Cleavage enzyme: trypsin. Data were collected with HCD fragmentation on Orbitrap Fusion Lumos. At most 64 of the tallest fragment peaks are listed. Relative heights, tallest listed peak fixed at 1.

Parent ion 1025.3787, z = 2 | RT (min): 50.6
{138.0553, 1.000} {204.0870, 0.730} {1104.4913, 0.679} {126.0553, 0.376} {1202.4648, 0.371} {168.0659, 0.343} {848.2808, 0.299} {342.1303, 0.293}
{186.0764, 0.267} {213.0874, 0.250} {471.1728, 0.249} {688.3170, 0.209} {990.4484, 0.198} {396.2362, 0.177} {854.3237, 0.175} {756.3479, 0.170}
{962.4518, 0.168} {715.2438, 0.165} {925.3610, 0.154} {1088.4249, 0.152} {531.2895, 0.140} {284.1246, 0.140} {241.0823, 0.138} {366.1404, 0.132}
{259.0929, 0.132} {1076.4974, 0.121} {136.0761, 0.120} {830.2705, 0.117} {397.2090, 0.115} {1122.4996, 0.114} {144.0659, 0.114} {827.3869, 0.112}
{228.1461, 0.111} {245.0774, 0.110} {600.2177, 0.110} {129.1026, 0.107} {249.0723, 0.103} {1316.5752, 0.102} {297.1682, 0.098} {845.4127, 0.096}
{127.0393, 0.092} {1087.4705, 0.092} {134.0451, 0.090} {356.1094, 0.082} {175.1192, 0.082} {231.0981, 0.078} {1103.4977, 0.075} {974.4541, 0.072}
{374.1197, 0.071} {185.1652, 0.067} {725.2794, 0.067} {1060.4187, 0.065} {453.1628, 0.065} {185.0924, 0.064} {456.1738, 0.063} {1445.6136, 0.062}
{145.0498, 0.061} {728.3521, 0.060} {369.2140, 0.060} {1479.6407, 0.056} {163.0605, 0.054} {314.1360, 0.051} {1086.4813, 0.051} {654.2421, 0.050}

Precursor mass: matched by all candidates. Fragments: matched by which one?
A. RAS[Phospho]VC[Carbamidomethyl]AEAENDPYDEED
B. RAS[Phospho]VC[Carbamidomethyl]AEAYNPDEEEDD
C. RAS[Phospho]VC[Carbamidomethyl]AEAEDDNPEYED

It's B: RAS[Phospho]VC[Carbamidomethyl]AEAYNPDEEEDD. Totals of matched b and y ions: 6 for A, 10 for B and 6 for C.

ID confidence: high, 99%
Peaks accounted for: y1+ (134.0451), imm Y (136.0761), b2+ (228.1461), y2+ (249.0723), b3-H3PO4+ (297.1682), internal-PDE (342.1303), internal-DEE-H2O (356.1094), internal-DEE (374.1197), b4-H3PO4+ (396.2362), internal-NPDE (456.1738), internal-PDEE (471.1728), internal-PDEEE (600.2177), b5+ (654.2421), internal-PDEEED (715.2438), b6+ (725.2794), b7-H3PO4+ (756.3479), b8-H3PO4+ (827.3869), y7-H2O+ (830.2705), y7+ (848.2808), b7+ (854.3237), b8+ (925.3610), b9-H3PO4+ (990.4484), b9+ (1088.4249), b10-H3PO4+ (1104.4913), b10+ (1202.4648), b12-H3PO4+ (1316.5752), b13-H3PO4+ (1445.6136)